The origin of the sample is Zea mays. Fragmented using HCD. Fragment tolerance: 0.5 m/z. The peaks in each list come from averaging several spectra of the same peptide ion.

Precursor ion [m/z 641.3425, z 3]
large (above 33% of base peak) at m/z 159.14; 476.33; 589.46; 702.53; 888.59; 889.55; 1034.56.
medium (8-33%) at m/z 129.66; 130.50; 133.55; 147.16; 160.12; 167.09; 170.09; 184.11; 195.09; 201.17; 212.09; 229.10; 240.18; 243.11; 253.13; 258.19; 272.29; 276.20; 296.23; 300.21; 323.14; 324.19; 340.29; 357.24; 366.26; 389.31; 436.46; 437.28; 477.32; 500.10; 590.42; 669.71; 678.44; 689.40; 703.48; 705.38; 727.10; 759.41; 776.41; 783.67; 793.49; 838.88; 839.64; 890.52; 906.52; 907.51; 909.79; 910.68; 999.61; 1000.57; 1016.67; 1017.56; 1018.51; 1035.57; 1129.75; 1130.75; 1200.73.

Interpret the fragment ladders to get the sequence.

In neutral form, the 3+ precursor at m/z 641.3425 has a mass of 1921.006 Da.

Beginning at water plus a proton (19.018), read the y ions from the C-terminus:
y1 147.16: +128.14 = K/Q
y2 276.20: +129.04 = E
y3 389.31: +113.11 = L/I
y4 476.33: +87.02 = S
y5 589.46: +113.13 = L/I
y6 702.53: +113.07 = L/I
y7 888.59: +186.06 = W
y8 1016.67: +128.08 = K/Q
y9 1129.75: +113.08 = L/I
y10 1200.73: +70.98 = A
MH+ minus the last y ion: 721.28 = a gap of unknown composition

b series, reading in from the N-terminus, initial value a proton (1.007):
b2 229.10: +228.09 = possibly D + L/I, or E + V, or M + P, or N + N
b3 357.24: +128.14 = K/Q
b? 793.49: +436.25 = a gap of unknown composition
b? 906.52: +113.03 = L/I
b? 1034.56: +128.04 = K/Q

The complement of y 1200.73 lies 365.05 from b 357.24: a gap of unknown composition

So far the sequence reads <gap 228.09>(K/Q)<gap 365.05>AL(K/Q)WLLSLE(K/Q), with masses in place of the unread parts. Mass does not tell L from I, so L stands for either.

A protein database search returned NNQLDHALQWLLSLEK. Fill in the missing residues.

Gap 228.09 -> NN (228.086)
Gap 365.05 -> LDH (365.170)
Peptide mass: 1921.006 Da (calculated).

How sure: 99%
Fragment ions:
* 147.16 = y_1
* 159.14 = imm. W
* 201.17 = a_2
* 212.09 = b_2-NH3
* 229.10 = b_2
* 258.19 = y_2-H2O
* 276.20 = y_2
* 357.24 = b_3
* 389.31 = y_3
* 476.33 = y_4
* 477.32 = y_4 13C
* 589.46 = y_5
* 590.42 = y_5 13C
* 669.71 = y_11²⁺
* 702.53 = y_6
* 703.48 = y_6 13C
* 705.38 = b_6-NH3
* 727.10 = y_12²⁺
* 776.41 = b_7-NH3
* 783.67 = y_13²⁺
* 793.49 = b_7
* 888.59 = y_7
* 889.55 = y_7 13C
* 906.52 = b_8
* 907.51 = b_8 13C
* 999.61 = y_8-NH3
* 1016.67 = y_8
* 1034.56 = b_9
* 1035.57 = b_9 13C
* 1129.75 = y_9
* 1130.75 = y_9 13C
* 1200.73 = y_10